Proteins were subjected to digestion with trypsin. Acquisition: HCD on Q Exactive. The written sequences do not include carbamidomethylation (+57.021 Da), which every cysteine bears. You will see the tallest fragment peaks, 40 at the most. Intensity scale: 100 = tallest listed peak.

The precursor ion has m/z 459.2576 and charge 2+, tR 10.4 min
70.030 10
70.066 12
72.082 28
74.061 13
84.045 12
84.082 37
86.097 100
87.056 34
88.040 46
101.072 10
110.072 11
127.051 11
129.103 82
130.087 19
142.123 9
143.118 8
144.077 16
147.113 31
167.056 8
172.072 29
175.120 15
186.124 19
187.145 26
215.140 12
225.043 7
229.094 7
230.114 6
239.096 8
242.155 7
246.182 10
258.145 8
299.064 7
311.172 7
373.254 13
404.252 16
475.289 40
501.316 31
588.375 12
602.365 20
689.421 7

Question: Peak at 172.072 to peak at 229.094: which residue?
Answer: The peaks are 57.022 apart, matching glycine (G) with residue mass 57.021.

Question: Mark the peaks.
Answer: 72.082 Imm-V; 74.061 Imm-T; 84.082 Imm-K-NH3; 86.097 Imm-L/I; 87.056 a1; 129.103 y1-H2O; 130.087 y1-NH3; 144.077 a2; 147.113 y1; 172.072 b2; 187.145 internal TI-CO; 215.140 internal TI; 229.094 b3; 230.114 internal AGT; 246.182 y2; 258.145 internal GTV; 404.252 y4; 475.289 y5; 588.375 y6; 689.421 y7

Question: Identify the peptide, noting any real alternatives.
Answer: NGGTIAGTVK (99%)

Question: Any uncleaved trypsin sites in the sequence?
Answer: There are none.

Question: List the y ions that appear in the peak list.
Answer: y1, y2, y4, y5, y6 and y7.